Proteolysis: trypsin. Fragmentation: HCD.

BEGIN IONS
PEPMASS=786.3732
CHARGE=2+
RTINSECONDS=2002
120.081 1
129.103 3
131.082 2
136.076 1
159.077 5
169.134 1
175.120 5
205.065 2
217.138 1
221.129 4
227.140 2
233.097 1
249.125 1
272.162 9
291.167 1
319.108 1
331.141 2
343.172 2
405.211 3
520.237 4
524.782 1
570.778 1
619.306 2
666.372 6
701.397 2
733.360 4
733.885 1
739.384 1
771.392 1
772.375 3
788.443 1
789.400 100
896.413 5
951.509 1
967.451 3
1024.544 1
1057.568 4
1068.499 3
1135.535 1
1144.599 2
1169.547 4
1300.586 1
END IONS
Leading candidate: SALMTTAYNVDNSGK (prob. 99%)
Modifications: none
Chemical formula: C65H106N18O25S
Error: +1.4 ppm
Explained intensity: 23%
Order not fixed by the main ion series: S1-A2, Y8-N9, S13-K15
Matched peaks: {"129.103": "y1-H2O", "131.082": "a2", "136.076": "imm(Y)", "159.077": "b2", "272.162": "b3", "291.167": "y3", "405.211": "y4", "520.237": "y5", "619.306": "y6", "896.413": "y8", "967.451": "y9", "1068.499": "y10", "1169.547": "y11", "1300.586": "y12"}